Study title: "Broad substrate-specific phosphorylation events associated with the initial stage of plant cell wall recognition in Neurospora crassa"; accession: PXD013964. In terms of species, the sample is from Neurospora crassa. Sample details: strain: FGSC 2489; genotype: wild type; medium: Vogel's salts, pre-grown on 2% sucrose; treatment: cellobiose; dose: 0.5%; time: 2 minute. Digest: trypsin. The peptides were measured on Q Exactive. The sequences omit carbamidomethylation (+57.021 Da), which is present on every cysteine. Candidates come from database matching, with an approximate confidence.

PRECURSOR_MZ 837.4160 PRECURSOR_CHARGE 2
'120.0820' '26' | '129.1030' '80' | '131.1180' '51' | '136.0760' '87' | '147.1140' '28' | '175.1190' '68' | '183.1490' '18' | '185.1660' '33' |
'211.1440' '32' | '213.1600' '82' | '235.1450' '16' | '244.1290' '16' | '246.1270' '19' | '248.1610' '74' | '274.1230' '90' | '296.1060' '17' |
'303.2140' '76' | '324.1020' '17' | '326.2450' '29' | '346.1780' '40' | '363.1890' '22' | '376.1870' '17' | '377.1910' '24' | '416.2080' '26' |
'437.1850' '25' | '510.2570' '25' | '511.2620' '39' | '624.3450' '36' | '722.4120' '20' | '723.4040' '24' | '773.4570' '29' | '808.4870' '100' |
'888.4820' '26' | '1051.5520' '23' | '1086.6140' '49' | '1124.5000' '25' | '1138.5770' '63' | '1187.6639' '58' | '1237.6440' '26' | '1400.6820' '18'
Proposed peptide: LCYVSYDLELDKR, probability 99%
Calculated mass: 1672.8131 Da | Cleavages seen: 8 of 12 | Species: Neurospora crassa | Neutral mass: 1672.817 Da | Residues the ladder does not order: L1-C2, L8-D11
Peak assignments:
* 175.1190 = y1
* 303.2140 = y2
* 773.4570 = y6
* 888.4820 = y7
* 1051.5520 = y8
* 1138.5770 = y9
* 1237.6440 = y10
* 274.1230 = b2
* 437.1850 = b3
* 246.1270 = a2
* 136.0760 = immonium Y